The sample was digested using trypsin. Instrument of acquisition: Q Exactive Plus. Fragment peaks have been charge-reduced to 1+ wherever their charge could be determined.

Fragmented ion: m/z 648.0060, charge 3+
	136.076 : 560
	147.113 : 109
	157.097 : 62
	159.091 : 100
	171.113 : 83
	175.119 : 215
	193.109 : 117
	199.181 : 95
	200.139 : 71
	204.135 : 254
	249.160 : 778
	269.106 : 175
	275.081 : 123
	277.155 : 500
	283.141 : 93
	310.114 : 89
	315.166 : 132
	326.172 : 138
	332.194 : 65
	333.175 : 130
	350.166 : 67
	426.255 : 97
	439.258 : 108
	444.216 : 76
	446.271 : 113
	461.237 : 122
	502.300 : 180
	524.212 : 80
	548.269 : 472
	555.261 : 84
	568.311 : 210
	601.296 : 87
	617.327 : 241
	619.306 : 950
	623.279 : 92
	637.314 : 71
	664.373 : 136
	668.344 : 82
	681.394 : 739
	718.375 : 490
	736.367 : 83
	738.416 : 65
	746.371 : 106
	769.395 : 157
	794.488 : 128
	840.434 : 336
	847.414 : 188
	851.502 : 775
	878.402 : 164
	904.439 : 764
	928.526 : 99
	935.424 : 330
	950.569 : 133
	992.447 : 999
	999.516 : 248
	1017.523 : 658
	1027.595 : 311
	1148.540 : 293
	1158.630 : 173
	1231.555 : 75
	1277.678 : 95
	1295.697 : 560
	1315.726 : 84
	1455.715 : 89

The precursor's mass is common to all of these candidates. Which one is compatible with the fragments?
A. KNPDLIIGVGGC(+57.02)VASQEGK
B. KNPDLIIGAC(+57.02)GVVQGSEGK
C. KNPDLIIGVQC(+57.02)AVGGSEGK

Answer: A

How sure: very strong
Identified fragments:
y1+: 147.113
GV internal: 157.097
IG internal: 171.113
y2+: 204.135
GGC(+57.02) internal: 275.081
y3-H2O+: 315.166
PDL internal: 326.172
b6-H2O++: 332.194
y3+: 333.175
b8++: 426.255
PDLI internal: 439.258
y4+: 461.237
y5+: 548.269
b5+: 568.311
y6-H2O+: 601.296
y6+: 619.306
b6-NH3+: 664.373
b6+: 681.394
y7+: 718.375
b8+: 851.502
y8+: 878.402
y9+: 935.424
b9+: 950.569
y10+: 992.447
y12+: 1148.540